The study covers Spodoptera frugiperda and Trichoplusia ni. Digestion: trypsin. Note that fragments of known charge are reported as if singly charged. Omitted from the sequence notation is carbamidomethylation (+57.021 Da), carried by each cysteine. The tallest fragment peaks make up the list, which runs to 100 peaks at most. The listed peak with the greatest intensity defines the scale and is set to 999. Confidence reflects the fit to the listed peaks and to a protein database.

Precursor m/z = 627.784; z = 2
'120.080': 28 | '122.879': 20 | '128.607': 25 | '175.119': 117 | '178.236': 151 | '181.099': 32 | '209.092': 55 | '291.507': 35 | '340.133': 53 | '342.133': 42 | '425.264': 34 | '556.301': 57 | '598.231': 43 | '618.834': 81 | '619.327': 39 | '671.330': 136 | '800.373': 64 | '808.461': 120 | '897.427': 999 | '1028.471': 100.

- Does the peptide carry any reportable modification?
  No modifications to list.

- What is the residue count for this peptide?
  The peptide is 10 residues long.

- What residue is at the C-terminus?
  Arginine, i.e. R.

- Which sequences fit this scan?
  EPMPEDMLHR
Certainty: confident
Could also be: n/a

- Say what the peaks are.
  175.119 y1
425.264 y3
556.301 y4
671.330 y5
800.373 y6
897.427 y7
1028.471 y8
209.092 b2-H2O
340.133 b3-H2O
342.133 internal-PED

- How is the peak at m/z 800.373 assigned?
  The ion y6 gives the peak at m/z 800.373; it corresponds to the last 6 residues (EDMLHR), charge 1+.

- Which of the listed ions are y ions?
  y1, y3, y4, y5, y6, y7 and y8.